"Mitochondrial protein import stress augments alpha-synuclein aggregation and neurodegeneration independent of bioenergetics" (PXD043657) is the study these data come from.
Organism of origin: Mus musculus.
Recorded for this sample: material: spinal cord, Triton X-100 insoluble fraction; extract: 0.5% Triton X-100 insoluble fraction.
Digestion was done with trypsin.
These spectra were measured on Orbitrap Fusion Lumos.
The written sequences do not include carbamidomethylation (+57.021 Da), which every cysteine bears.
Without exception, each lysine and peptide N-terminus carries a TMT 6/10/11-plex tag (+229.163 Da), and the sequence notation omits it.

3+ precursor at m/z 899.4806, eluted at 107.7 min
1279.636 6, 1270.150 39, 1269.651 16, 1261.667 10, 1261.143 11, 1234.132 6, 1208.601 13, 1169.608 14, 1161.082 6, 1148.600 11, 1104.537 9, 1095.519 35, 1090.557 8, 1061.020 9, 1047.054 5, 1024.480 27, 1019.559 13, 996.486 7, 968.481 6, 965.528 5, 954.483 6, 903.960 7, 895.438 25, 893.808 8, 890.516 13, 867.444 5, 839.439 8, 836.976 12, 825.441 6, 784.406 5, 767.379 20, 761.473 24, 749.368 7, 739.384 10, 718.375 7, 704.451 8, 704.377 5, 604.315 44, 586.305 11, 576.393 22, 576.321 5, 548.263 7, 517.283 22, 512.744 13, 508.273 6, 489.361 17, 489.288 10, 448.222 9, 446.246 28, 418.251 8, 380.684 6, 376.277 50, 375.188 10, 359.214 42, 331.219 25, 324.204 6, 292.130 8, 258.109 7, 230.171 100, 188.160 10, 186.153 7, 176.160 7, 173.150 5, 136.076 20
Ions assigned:
m/z 136.076: imm(Y)
m/z 230.171: whole tag
m/z 258.109: int. QE
m/z 292.130: int. YQ
m/z 331.219: a1
m/z 359.214: b1
m/z 376.277: y1
m/z 418.251: a2
m/z 446.246: b2
m/z 489.288: a3
m/z 489.361: y2
m/z 517.283: b3
m/z 576.321: a4
m/z 576.393: y3
m/z 586.305: b4-H2O
m/z 604.315: b4
m/z 704.451: y4
m/z 718.375: b11++
m/z 739.384: a5
m/z 749.368: b5-H2O
m/z 761.473: y5
m/z 767.379: b5
m/z 836.976: y13++
m/z 839.439: b13++
m/z 867.444: a6
m/z 890.516: y6
m/z 893.808: parent-NH3+++
m/z 895.438: b6
m/z 903.960: b14++
m/z 965.528: y15++
m/z 968.481: b15++
m/z 996.486: a7
m/z 1019.559: y7
m/z 1024.480: b7
m/z 1047.054: y16++
m/z 1061.020: b17++
m/z 1095.519: b8
m/z 1104.537: b18++
m/z 1148.600: y8
m/z 1161.082: b19++
m/z 1169.608: y19++
m/z 1208.601: b9
m/z 1279.636: b10
Interpretation: ESASYQEALARLEEEGQSLK
Conf.: 99%
Mods: only the fixed ones
Chemical formula: C110[13C]8H192N28[15N]2O41
Calculated mass: 2695.4070 Da
Bonds covered: 19 of 19
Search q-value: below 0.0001
From protein: Glial fibrillary acidic protein (Gfap, P03995)
Precursor neutral mass: 2695.420 Da
Order not shown by the fragments: none